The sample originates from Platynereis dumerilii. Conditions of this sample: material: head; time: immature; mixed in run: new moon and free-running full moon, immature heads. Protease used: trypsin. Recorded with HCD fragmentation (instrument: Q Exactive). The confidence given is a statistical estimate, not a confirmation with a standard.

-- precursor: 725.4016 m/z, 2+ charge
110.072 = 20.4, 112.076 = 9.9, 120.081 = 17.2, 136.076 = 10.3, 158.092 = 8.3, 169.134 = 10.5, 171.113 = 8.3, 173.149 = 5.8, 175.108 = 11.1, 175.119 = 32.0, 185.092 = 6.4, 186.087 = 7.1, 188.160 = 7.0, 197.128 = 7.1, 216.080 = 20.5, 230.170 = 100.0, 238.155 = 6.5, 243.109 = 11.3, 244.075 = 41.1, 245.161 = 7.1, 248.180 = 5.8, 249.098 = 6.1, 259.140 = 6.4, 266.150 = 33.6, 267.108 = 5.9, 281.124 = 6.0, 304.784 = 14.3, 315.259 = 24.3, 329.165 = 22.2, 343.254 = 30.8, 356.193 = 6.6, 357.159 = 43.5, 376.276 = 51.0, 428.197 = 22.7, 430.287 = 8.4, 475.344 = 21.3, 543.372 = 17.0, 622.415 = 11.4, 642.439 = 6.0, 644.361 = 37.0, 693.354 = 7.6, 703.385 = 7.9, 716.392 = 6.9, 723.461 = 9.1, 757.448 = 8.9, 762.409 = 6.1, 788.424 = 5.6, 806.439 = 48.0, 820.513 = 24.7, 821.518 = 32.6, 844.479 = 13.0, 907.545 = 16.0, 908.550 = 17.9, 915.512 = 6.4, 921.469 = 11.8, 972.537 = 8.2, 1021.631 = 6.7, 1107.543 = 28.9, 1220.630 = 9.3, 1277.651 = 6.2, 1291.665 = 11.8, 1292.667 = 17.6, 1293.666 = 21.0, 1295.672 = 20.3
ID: (tmt)-LWDLSAGTTTR
Confidence: secure, 99%
Mods: a TMT 6/10/11-plex tag on the N-terminus | Molecular formula: C61[13C]4H105N16[15N]O20 | Calculated monoisotopic mass: 1448.7826 Da | Explained intensity: 36% | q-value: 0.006 | Protein: Small ribosomal subunit protein RACK1 (RACK1, D2D3S7) | Location: 89-99 | Measured neutral mass: 1448.789 Da
Ion assignments:
175.12 → y1+
693.35 → y7+
806.44 → y8+
921.47 → y9+
1107.54 → y10+
343.25 → b1+
644.36 → b3+
757.45 → b4+
844.48 → b5+
915.51 → b6+
972.54 → b7+
158.09 → y1-NH3+
259.14 → y2-NH3+
788.42 → y8-H2O+
315.26 → a1+
716.39 → precursor-H2O++
230.17 → whole tag